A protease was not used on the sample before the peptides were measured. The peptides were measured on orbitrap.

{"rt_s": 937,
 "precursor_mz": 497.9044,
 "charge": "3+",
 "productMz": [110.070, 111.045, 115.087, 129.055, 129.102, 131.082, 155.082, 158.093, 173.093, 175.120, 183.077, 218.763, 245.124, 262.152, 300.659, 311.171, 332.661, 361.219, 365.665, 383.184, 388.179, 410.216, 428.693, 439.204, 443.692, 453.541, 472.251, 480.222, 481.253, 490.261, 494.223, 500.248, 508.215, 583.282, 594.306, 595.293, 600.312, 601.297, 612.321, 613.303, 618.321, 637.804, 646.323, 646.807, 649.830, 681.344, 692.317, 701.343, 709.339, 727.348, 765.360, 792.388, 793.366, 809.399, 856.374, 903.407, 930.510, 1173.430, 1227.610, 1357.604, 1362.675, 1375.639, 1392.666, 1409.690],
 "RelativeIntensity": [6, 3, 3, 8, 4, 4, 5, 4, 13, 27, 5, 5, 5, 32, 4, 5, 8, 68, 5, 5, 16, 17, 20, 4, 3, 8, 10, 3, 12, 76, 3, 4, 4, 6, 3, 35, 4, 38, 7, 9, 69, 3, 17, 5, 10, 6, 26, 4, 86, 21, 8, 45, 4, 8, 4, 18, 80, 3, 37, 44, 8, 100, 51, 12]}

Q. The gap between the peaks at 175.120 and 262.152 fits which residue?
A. The gap comes to 87.032. The residue that fits is serine (S), residue mass 87.032.

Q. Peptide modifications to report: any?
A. Yes. Modification entry: oxidation on M8.

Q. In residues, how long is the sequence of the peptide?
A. Its length is 13 residues.

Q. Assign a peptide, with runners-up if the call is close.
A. {"EAARANNM[Oxidation]QEVSR": "99%"}

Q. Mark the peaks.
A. 709.34 [b7-H2O+], 490.26 [y4+], 618.32 [y5+], 361.22 [y3+], 601.30 [y5-NH3+], 595.29 [b6-H2O+], 262.15 [y2+], 175.12 [y1+], 727.35 [b7+], 428.69 [b8-H2O++], 410.22 [b4-H2O+], 646.32 [y11++], 173.09 [a2+], 481.25 [b5-H2O+], 472.25 [y4-H2O+], 613.30 [b6+], 1362.68 [y12+], 765.36 [y6+], 245.12 [y2-NH3+], 383.18 [y6++], 183.08 [b2-H2O+], 300.66 [y5-H2O++], 600.31 [y5-H2O+], 856.37 [b8-H2O+], 158.09 [y1-NH3+], 637.80 [y11-NH3++]

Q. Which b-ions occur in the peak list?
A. b6 and b7.

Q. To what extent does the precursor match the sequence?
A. The calculated m/z equals 497.9038; accordingly, the error equals +1.2 ppm.